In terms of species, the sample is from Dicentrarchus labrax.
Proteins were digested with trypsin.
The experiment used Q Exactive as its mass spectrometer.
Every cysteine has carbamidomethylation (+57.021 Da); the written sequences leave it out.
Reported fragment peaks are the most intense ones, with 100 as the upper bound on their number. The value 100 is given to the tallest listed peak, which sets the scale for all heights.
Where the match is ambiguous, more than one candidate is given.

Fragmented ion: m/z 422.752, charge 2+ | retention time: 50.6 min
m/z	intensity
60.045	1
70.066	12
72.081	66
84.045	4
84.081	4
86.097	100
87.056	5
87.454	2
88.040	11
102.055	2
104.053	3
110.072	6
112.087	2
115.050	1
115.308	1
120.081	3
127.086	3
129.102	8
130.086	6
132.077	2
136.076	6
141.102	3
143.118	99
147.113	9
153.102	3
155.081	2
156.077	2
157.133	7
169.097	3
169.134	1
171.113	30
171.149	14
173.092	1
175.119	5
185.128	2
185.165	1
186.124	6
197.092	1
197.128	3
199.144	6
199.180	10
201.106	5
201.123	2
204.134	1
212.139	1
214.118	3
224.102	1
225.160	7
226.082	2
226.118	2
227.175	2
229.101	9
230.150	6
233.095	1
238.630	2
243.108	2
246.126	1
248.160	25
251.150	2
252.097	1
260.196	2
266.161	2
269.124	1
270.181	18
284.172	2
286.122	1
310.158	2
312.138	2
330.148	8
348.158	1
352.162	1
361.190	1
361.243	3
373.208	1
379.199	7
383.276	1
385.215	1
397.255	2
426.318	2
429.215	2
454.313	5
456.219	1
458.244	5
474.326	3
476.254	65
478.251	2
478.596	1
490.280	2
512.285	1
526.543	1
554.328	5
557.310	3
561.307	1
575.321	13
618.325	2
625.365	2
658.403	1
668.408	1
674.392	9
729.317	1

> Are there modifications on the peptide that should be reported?
No, there is none to report.

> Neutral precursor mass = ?
843.489 Da; that is (m/z − 1.00728) times 2.

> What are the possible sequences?
GLVVPMTK
Certainty: almost certain
Runners-up: n/a

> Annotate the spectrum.
86.097 -> imm L/I; 143.118 -> a(2); 72.081 -> imm V; 476.254 -> y(4); 171.113 -> b(2); 248.160 -> y(2); 270.181 -> b(3); 171.149 -> int(VV-CO); 575.321 -> y(5); 70.066 -> imm P; 229.101 -> int(PM); 674.392 -> y(6); 147.113 -> y(1); 129.102 -> y(1)-H2O; 330.148 -> int(PMT); 379.199 -> y(3); 199.144 -> int(VV); 130.086 -> y(1)-NH3; 230.150 -> y(2)-H2O; 201.106 -> int(PM-CO); 458.244 -> y(4)-H2O; 84.081 -> imm K-NH3; 557.310 -> y(5)-H2O; 153.102 -> b(2)-H2O; 197.128 -> int(VP); 104.053 -> imm M; 238.630 -> y(4)^2+; 429.215 -> int(VPMT); 312.138 -> int(PMT-H2O); 169.134 -> int(VP-CO); 361.190 -> y(3)-H2O; 233.095 -> int(MT)
Probably co-isolated: NVNQALLDLHK/3 at m/z 422.24, with 214.118 -> b(2); 284.172 -> y(2); 397.255 -> y(3); 456.219 -> b(4); 512.285 -> y(4); 625.365 -> y(5)